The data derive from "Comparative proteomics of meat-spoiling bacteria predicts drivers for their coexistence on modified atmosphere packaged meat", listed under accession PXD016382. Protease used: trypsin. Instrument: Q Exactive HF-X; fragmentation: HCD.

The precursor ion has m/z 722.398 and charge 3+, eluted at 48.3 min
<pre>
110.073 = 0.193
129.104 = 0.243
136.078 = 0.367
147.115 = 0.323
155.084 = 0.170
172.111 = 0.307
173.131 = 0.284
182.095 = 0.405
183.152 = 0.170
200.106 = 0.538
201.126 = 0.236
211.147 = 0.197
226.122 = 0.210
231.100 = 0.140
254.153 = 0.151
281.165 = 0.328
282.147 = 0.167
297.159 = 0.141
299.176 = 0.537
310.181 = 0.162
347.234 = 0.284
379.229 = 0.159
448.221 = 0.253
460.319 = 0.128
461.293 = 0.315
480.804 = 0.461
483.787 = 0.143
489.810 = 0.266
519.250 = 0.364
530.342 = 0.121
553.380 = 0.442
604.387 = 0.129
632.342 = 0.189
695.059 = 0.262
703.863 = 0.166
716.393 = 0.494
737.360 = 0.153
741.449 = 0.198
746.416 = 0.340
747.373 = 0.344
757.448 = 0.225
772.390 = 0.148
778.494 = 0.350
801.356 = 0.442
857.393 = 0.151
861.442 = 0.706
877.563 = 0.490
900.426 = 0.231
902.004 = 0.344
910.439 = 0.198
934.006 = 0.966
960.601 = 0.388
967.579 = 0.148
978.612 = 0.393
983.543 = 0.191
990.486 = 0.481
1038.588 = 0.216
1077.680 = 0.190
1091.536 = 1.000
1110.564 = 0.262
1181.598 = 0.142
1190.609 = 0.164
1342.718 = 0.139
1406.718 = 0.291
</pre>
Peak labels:
147.115	y1 +K
310.181	y2 +Y
801.356	y7
900.426	y8 +V
1110.564	y10 +PL
1181.598	y11 +A
1406.718	y13 +PQ
703.863	y13 2+
772.390	y14 2+ +H
934.006	y17 2+ +PLI
983.543	y18 2+ +V
200.106	b2 +QA
299.176	b3 +V
129.104	y1-H2O
737.360	y7-CH4SO
1342.718	y13-CH4SO
902.004	y17-CH4SO 2+
182.095	b2-H2O
281.165	b3-H2O
282.147	b3-NH3
604.387	b6-H2O
741.449	b7-H2O
483.787	b9-H2O 2+
1038.588	b10-NH3
172.111	a2
716.393	prec-H2O 3+
297.159	int PQA
461.293	int PLIH
110.073	imm. H
136.078	imm. Y
Peptide call: QAVPLIHPQAPLVGTGM[Oxidation]EYK - 99%
PTMs: oxidation on M17
Calculated mass: 2164.1351 Da
Explained intensity: 46%
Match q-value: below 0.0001
From protein: DNA-directed RNA polymerase subunit beta (rpoB, A0AAW8RC42)
Precursor neutral mass: 2164.172 Da
Order not fixed by the main ion series: Q1-A2, P4-I6, P8-Q9, P11-L12, G14-E18
Probably co-isolated: KPITIPAGVTVTENGNDITVK (3+), giving y3 347.234, y4 460.319, b5 553.380, y7 746.416, b8 778.494, b9 877.563, b10 978.612, b11 1077.680